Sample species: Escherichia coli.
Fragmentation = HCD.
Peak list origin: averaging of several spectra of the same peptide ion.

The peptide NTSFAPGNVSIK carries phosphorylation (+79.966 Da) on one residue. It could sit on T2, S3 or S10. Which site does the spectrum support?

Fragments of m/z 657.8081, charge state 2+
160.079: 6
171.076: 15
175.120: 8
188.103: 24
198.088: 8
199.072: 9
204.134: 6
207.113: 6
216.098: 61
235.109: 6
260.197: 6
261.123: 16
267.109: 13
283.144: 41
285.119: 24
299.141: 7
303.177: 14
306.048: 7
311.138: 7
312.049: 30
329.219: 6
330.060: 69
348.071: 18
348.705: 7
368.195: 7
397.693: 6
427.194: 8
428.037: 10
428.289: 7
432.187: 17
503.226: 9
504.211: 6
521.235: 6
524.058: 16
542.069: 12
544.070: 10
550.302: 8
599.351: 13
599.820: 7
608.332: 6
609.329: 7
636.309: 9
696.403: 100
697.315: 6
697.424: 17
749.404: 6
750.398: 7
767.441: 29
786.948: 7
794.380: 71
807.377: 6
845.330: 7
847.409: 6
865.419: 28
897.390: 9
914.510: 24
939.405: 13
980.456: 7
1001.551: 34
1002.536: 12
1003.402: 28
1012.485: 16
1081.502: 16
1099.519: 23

A modification at S10 accounts for y7 at 794.380, y8 at 865.419 and y9 at 1012.485, whereas one at S3 does not. Agreement with b2 at 216.098, y7 at 794.380 and y8 at 865.419 is found for S10 but not for T2. The site turns out to be S10: NTSFAPGNVS(ph)IK.

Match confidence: 0.99
Peaks accounted for:
260.197: y2
427.194: y3
794.380: y7
397.693: y7^2+
865.419: y8
1012.485: y9
1099.519: y10
216.098: b2
521.235: b5
329.219: y3-H3PO4
428.289: y4-H3PO4
599.351: y6-H3PO4
696.403: y7-H3PO4
348.705: y7-H3PO4^2+
767.441: y8-H3PO4
847.409: y8-H2O
914.510: y9-H3PO4
1081.502: y10-H2O
198.088: b2-H2O
199.072: b2-NH3
285.119: b3-H2O
432.187: b4-H2O
503.226: b5-H2O
504.211: b5-NH3
188.103: a2
207.113: int SF-CO
235.109: int SF
368.195: int PGNV